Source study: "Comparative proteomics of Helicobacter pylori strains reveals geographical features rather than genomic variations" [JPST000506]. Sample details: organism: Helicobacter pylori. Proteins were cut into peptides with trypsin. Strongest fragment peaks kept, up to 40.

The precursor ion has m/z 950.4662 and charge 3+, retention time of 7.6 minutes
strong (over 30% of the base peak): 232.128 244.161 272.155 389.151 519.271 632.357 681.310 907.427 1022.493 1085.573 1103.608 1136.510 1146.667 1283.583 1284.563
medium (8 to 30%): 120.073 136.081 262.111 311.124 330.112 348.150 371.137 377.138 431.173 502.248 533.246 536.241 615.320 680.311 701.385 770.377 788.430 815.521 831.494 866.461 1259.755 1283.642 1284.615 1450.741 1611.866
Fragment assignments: 389.151 -> b3-NH3, 502.248 -> b4-NH3, 519.271 -> b4, 533.246 -> y4, 615.320 -> b5-NH3, 632.357 -> b5, 680.311 -> y5, 701.385 -> b6-H2O, 788.430 -> b7-H2O, 907.427 -> y7, 1022.493 -> y8, 1085.573 -> b19^2+, 1103.608 -> b10, 1136.510 -> y9, 1283.583 -> y10, 1450.741 -> b13-NH3
Putative peptide: NPH[Carbamidomethyl]LLSSPTVYNSVFNDVQFWDGR
Est. probability: 0.20
Next best: [Carbamidomethyl]-NPHLLSSPTVYNSVFNDVQFWDGR, probability 0.15